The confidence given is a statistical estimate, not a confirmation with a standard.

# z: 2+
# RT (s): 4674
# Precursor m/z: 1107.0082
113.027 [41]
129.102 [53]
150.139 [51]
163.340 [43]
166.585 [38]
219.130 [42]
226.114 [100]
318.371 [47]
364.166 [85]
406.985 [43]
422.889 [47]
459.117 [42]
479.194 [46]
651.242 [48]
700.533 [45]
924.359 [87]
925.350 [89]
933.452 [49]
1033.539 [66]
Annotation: 364.166 = y3 +C[+57.0215]GK, 479.194 = y4 +D, 651.242 = y6 +GD, 924.359 = y8 +SW, 933.452 = b7, 129.102 = y1-H2O
Best match: ERGQWYLVGTVSWGDDC[+57.0215]GK - 0.90
Modifications: carbamidomethylation on C17
Chemical formula: C97H141N27O31S
Theoretical neutral mass: 2212.0008 Da
Cleavages seen: 5 of 18
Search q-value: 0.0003
Species: Homo sapiens
Residues the ladder does not order: E1-L7, V8-V11, S12-W13, G14-D15, C17-K19

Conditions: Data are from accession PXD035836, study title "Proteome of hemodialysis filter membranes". This one is from Homo sapiens. Digestion of the proteins employed trypsin. Ion dissociation was performed by HCD.